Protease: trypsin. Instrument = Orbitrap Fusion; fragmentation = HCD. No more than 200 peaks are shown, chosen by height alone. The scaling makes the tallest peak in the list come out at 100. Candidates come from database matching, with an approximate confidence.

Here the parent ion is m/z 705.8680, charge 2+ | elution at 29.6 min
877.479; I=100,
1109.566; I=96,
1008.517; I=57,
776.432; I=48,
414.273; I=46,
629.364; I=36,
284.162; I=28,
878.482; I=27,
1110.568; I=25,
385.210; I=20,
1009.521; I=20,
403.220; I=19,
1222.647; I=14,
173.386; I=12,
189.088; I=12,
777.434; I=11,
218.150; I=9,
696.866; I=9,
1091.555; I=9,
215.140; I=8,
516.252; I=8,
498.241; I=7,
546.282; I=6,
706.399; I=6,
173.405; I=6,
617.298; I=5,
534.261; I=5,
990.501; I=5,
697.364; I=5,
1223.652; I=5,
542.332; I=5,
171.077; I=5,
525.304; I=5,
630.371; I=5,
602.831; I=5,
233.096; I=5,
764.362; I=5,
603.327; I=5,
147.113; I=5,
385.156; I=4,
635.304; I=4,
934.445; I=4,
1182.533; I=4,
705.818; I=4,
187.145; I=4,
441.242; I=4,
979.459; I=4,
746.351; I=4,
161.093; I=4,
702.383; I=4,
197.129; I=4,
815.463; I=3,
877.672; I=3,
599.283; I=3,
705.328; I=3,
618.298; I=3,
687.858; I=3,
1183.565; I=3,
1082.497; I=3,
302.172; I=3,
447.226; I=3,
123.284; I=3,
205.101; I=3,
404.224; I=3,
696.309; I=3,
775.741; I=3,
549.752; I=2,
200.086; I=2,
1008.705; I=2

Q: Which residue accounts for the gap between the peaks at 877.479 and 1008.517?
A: The residue matching the gap of 131.038 is methionine (M), residue mass 131.040.

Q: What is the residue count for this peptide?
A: A total of 13 residues.

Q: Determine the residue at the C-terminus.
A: K (lysine).

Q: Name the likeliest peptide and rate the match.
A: STITMTFSQPVAK (99%)

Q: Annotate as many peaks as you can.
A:
- 877.479: y8
- 1109.566: y10
- 1008.517: y9
- 776.432: y7
- 414.273: y4
- 629.364: y6
- 284.162: b3-H2O
- 878.482: y8 iso1
- 1110.568: y10 iso1
- 385.210: b4-H2O
- 1009.521: y9 iso1
- 403.220: b4
- 1222.647: y11
- 189.088: b2
- 777.434: y7 iso1
- 218.150: y2
- 696.866: parent-H2O++
- 1091.555: y10-H2O
- 215.140: TI internal
- 516.252: b5-H2O
- 546.282: y10-H2O++
- 617.298: b6-H2O
- 534.261: b5
- 697.364: parent-H2O++ iso1
- 1223.652: y11 iso1
- 542.332: y5
- 171.077: b2-H2O
- 525.304: y5-NH3
- 630.371: y6 iso1
- 602.831: y11-H2O++
- 233.096: TM internal
- 764.362: b7-H2O
- 603.327: y11-H2O++ iso1
- 147.113: y1
- 635.304: b6
- 187.145: TI-CO internal
- 979.459: b9-H2O
- 161.093: a2
- 197.129: PV internal
- 618.298: b6-H2O iso1
- 302.172: b3
- 447.226: TITM internal
- 205.101: TM-CO internal
- 404.224: b4 iso1

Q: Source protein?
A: L,D-transpeptidase catalytic domain (FEAC_13390, A0A0D8FX41), residues 231 to 243.

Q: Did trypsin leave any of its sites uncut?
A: Count: 0.

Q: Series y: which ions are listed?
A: y1, y2, y4, y5, y6, y7, y8, y9, y10 and y11.